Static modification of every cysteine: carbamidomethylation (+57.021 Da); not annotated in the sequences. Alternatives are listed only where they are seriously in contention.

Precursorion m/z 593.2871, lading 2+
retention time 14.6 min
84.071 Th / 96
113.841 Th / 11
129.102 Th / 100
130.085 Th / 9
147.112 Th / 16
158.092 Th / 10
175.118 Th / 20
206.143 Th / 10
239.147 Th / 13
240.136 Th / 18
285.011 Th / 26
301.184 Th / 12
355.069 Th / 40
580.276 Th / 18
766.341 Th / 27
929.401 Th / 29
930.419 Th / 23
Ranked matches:
1. KQYGENYQR [0.99]
Formula: C51H76N16O17
Theoretical neutral mass: 1184.5574 Da
Share of listed intensity explained: 28%
Protein: Foldase protein PrsA (prsA, Q04KU8)
Precursor neutral mass: 1184.560 Da
Stretches of unproven order: K1-Q2, G4-E5, N6-Q8
Fragment assignments:
| m/z | ion |
|---|---|
| 158.092 | y1-NH3 |
| 175.118 | y1 |
| 239.147 | b2-H2O |
| 240.136 | b2-NH3 |
| 580.276 | y4 |
| 766.341 | y6 |
| 929.401 | y7 |

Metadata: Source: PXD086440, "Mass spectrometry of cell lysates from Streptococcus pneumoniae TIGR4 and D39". Species listed for the study: Streptococcus pneumoniae TIGR4 and Streptococcus pneumoniae D39. Filtered lysates separated on Superdex 75 SEC; fractions 4-5 concentrated (10 kDa cutoff), run on 12% SDS-PAGE, Coomassie-stained bands excised and trypsin-digested; LC-MS/MS on Q Exactive HF. Experimental condition: strain: TIGR4; genotype: wild type; material: cell lysate; extract: size-exclusion fractions 4-5, >10 kDa, SDS-PAGE band. Protein digestion was performed with trypsin. The data come from Q Exactive HF.